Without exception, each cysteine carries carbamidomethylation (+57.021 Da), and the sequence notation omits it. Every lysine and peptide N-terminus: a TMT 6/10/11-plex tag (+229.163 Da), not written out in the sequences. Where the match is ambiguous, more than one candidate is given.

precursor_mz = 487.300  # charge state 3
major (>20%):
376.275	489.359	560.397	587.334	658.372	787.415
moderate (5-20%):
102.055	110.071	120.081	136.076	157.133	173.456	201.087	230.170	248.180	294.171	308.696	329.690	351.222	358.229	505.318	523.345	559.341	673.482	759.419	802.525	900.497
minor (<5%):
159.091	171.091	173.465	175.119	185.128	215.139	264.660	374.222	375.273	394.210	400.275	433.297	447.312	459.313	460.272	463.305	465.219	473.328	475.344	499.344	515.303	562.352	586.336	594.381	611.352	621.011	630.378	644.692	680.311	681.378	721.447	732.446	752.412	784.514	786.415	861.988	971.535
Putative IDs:
1. SGNVAELALK - very high, 99%
Elemental formula: C59[13C]8H116N14[15N]2O19
Calculated mass: 1458.8812 Da
Backbone bonds with an ion: 7 of 9
Protein match: Nuclear autoantigenic sperm protein (NASP, P49321)
Taxon: Homo sapiens
Observed mass: 1458.878 Da
Residues the ladder does not order: S1-G2, N3-V4
Fragment matches:
- 102.055: imm. E
- 157.133: internal-LA-28
- 185.128: internal-LA
- 201.087: internal-AE
- 230.170: intact tag
- 374.222: b2
- 376.275: y1
- 460.272: a3
- 489.359: y2
- 559.341: a4
- 560.397: y3
- 587.334: b4
- 630.378: a5
- 658.372: b5
- 673.482: y4
- 759.419: a6
- 784.514: y5-18
- 787.415: b6
- 802.525: y5
- 900.497: b7
- 971.535: b8

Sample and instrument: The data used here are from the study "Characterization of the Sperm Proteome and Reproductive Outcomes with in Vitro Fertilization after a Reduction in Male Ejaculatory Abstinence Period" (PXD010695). The biological source of the sample is Homo sapiens. Conditions of this sample: material: sperm from semen; clinical group: normal. Enzyme used for proteolysis: trypsin. Fragment spectra were generated by HCD and measured on Orbitrap Fusion.